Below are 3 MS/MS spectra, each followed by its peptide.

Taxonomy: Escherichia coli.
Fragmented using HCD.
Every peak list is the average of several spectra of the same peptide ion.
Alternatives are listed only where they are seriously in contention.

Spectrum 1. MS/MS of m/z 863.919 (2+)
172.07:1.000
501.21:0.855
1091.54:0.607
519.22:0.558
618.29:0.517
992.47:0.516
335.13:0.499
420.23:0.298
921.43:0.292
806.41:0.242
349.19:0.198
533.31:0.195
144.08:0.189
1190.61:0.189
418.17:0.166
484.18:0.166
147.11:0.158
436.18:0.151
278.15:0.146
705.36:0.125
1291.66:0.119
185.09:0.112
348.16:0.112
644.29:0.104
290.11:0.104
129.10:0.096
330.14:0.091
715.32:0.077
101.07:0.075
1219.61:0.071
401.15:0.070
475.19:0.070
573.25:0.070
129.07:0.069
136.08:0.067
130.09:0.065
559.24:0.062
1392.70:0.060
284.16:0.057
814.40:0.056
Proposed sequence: (carb)-QYTTVVADTGDIAAMK
Match probability: 99%
Taxon: Escherichia coli
Residues the ladder does not order: G10-D11
Fragment ions: immonium Q (101.07) | y1-H2O (129.10) | y1-NH3 (130.09) | immonium Y (136.08) | a1 (144.08) | y1 (147.11) | b1 (172.07) | y2 (278.15) | b2 (335.13) | y3 (349.19) | b3-H2O (418.17) | y4 (420.23) | b3 (436.18) | b4-H2O (519.22) | y5 (533.31) | b5-H2O (618.29) | y7 (705.36) | b7 (806.41) | b8 (921.43) | y10 (992.47) | y11 (1091.54) | y12 (1190.61) | y13 (1291.66) | y14 (1392.70)

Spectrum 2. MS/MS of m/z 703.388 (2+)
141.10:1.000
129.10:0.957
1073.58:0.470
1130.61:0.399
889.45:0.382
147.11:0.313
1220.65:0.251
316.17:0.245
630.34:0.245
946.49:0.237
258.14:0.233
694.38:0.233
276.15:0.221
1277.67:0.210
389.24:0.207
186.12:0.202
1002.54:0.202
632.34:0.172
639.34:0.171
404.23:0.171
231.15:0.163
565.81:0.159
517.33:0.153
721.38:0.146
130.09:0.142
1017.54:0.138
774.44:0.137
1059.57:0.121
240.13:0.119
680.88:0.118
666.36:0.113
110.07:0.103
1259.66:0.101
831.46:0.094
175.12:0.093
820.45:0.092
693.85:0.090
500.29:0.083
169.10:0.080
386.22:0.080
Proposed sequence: (cam)-KFAIDQEKLEK
Match probability: 90%
Next best: K(cam)FAIDQEKLEK (10%)
Positional isomers that this scan does not fully resolve.
Taxon: Escherichia coli
Residues the ladder does not order: I4-D5, Q6-K8
Fragment ions under the best match: y1-H2O (129.10) | y1-NH3 (130.09) | y1 (147.11) | b1 (186.12) | y2-H2O (258.14) | y2 (276.15) | b2-NH3 (316.17) | b3-H2O (386.22) | y3 (389.24) | b3 (404.23) | b4-NH3 (500.29) | b9 2+ (565.81) | b10 2+ (630.34) | b5 (632.34) | precursor-H2O 2+ (694.38) | y6 (774.44) | y8 (1002.54) | b8 (1017.54) | y9 (1073.58) | y10 (1220.65) | b10 (1259.66)

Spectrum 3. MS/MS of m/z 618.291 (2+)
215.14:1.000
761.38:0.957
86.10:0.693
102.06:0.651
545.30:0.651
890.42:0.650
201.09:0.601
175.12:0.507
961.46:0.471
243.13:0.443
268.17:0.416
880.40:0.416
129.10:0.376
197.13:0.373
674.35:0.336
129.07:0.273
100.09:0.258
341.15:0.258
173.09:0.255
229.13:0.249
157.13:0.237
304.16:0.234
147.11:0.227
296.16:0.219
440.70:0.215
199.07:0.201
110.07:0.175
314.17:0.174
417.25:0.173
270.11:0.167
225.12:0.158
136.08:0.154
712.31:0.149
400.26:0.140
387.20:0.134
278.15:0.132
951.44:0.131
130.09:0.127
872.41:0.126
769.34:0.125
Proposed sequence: EL(diox)AESEGAIER
Match probability: 99%
Taxon: Escherichia coli
Residues the ladder does not order: E1-L2, G7-A8
Fragment ions: immonium L/I (86.10) | a1 (102.06) | internal GA (129.07) | internal AE-CO (173.09) | y1 (175.12) | internal AE (201.09) | internal IE-CO (215.14) | internal IE-H2O (225.12) | internal IE (243.13) | internal AIE-H2O (296.16) | y2 (304.16) | internal AIE (314.17) | y3 (417.25) | y5 (545.30) | y6 (674.35) | y7 (761.38) | y8-H2O (872.41) | y8 (890.42) | y9 (961.46)